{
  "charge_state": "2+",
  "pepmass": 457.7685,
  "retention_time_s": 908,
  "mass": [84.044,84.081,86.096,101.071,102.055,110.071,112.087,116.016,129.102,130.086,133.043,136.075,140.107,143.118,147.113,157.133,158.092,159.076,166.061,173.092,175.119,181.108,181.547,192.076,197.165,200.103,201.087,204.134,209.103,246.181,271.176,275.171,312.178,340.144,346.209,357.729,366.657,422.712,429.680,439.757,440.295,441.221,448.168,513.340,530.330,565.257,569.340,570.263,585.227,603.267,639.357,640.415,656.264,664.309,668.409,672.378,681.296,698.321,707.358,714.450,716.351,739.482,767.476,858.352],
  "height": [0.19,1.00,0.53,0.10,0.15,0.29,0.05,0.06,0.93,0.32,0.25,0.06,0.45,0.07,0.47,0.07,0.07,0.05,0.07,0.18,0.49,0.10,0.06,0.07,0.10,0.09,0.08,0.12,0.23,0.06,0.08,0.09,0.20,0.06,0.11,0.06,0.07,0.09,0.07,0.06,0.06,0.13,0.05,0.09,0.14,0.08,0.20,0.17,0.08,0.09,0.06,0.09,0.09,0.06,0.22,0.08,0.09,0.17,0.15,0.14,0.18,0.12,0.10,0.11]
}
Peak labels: {"y1 +K": 147.113, "y2 +G": 204.134, "y3 +A": 275.171, "y4 +A": 346.209, "y5 +K(+56.03)": 530.330, "y6 +K(+56.03)": 714.450, "y6(2+)": 357.729, "b2 +AE": 201.087, "y1-H2O": 129.102, "y1-NH3": 130.086, "a2": 173.092, "internal-AAG": 200.103, "imm. E-H2O": 84.044, "imm. K-NH3": 84.081, "imm. E": 102.055}
Candidate: AEK(+56.03)K(+56.03)AAGK (90%)
Matched intensity: 39%
Bonds covered: 6 of 7
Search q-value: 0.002
Measured neutral mass: 913.522 Da
Stretches of unproven order: A1-E2

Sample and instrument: Species in the dataset: Escherichia coli and Homo sapiens. Conditions of this sample: strain: A549; material: cells; treatment: 4% formaldehyde fixation; dose: 1 mM labeling reagent; time: 30 min labeling; medium: Ham's F-12K with 10% FBS. Digested with trypsin. Spectra from Orbitrap Eclipse, fragmentation method HCD.